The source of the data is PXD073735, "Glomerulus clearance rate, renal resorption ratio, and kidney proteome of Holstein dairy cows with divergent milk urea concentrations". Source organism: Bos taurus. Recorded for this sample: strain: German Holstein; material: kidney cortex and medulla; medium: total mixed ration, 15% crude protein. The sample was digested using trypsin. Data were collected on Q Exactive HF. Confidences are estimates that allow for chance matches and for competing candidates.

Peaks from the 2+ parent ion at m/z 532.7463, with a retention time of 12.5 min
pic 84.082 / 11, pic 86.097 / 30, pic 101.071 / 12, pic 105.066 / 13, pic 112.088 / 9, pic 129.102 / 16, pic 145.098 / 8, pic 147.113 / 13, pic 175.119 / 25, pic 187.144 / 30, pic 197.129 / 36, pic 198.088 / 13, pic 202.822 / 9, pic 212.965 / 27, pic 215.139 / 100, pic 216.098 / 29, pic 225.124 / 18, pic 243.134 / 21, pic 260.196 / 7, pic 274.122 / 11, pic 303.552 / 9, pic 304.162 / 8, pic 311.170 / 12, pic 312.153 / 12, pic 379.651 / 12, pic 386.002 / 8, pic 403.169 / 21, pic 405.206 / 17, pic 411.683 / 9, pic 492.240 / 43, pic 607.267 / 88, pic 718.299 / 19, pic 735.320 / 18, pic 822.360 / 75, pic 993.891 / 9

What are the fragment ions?
y(1)	175.12
y(2)	304.16
y(3)	405.21
y(4)	492.24
y(5)	607.27
y(6)	735.32
y(7)	822.36
y(7)(2+)	411.68
b(2)	243.13
y(6)-17	718.30
y(7)-17(2+)	403.17
b(2)-18	225.12
b(3)-18	312.15
a(2)	215.14
internal SQ-18	198.09
internal SQ	216.10
imm L/I	86.10
imm Q	101.07
imm R-17	112.09

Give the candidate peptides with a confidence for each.
ELSQDSTER
Reliability: 99%